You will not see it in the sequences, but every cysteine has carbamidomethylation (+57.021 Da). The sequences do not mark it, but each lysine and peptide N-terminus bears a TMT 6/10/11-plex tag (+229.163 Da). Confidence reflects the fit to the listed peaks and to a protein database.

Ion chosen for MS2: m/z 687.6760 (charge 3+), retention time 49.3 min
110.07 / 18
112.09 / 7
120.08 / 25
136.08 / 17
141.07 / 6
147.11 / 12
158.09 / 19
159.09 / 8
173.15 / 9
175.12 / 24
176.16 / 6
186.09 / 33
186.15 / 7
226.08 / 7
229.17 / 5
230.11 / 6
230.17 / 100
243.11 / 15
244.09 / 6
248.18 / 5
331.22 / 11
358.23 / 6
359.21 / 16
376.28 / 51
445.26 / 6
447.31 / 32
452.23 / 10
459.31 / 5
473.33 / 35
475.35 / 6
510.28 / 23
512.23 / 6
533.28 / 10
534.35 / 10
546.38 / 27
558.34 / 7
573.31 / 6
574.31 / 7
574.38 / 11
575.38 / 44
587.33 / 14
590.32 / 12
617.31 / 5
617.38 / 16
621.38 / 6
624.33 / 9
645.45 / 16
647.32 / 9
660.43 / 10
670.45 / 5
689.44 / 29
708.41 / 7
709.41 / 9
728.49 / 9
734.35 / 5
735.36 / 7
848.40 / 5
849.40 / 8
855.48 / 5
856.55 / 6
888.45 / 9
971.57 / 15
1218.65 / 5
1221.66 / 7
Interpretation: TSDNSNTQEFSSSAK
Assignment confidence: high
Mods: only the fixed ones
Monoisotopic mass: 2060.0064 Da
Precursor mass error: -0.1 ppm
Intensity explained: 31%
Bond coverage: 11 of 14
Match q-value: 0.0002
Observed mass: 2060.006 Da
Explained peaks: 120.08 (imm. F), 230.17 (intact tag), 331.22 (b1), 376.28 (y1), 447.31 (y2), 533.28 (b3), 534.35 (y3), 621.38 (y4), 647.32 (b4), 708.41 (y5), 734.35 (b5), 848.40 (b6), 855.48 (y6)

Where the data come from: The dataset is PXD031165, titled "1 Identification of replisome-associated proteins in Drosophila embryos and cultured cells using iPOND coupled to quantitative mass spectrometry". Species of origin: Drosophila melanogaster. Conditions of this sample: extract: iPOND streptavidin pull-down of EdU-labelled nascent chromatin; multiplexed conditions: EdU pulse and thymidine chase replicates. The proteins had been digested by trypsin. Dissociation method: HCD.